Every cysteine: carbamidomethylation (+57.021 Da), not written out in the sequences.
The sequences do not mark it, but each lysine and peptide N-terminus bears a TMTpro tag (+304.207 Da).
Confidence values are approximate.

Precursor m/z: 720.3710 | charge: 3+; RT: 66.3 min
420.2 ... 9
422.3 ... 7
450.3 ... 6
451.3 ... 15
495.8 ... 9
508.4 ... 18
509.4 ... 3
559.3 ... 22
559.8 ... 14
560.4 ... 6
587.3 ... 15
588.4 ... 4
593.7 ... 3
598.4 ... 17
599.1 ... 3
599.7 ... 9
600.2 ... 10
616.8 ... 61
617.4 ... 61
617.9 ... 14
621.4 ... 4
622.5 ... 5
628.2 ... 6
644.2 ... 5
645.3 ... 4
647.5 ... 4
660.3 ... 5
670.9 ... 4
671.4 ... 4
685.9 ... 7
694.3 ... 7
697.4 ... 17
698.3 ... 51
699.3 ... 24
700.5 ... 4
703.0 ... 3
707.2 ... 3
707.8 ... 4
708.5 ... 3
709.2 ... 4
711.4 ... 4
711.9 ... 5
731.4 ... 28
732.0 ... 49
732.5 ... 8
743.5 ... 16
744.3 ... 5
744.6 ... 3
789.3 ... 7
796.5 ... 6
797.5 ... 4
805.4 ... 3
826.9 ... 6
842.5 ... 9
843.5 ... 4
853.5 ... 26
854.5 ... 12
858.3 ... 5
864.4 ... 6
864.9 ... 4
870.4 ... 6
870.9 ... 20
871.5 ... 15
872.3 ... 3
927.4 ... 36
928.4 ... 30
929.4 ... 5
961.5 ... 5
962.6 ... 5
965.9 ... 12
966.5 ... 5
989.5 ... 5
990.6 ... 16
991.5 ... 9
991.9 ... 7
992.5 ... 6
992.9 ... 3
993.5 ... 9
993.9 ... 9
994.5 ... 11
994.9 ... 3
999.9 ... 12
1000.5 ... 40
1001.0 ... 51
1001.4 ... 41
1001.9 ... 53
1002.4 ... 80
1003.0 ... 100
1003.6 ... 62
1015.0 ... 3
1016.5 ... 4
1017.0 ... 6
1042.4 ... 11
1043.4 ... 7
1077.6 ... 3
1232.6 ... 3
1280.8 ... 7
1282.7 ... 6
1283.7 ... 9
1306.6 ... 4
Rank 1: DYDGGDDRGWPIGK
Probability: 0.99
Mods: only the fixed ones; Chemical formula: C83[13C]14H145N21[15N]4O30; Monoisotopic mass: 2158.0940 Da; Matched intensity: 22%; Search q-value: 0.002; Protein match: Amine oxidase (KY5_6313, A0A291QHY4); Position in protein: 227-240; Protein's organism: Streptomyces formicae; Precursor neutral mass: 2158.091 Da
Assignments:
420.2	b1
451.3	y1
508.4	y2
509.4	y2 M+1
559.3	y7++
600.2	b8++
616.8	y8++
621.4	y3
698.3	b3
699.3	b3 M+1
703.0	y10++
731.4	y11++
870.4	y13++
927.4	b6
961.5	y6
1042.4	b7
1043.4	b7 M+1
1232.6	y8

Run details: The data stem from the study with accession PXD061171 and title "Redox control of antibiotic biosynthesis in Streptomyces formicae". The sample is from Streptomyces formicae. Proteolysis: trypsin. Mass spectrometer: Orbitrap Eclipse. Fragmentation method: CID. Fragment m/z values are accurate only to about 0.5.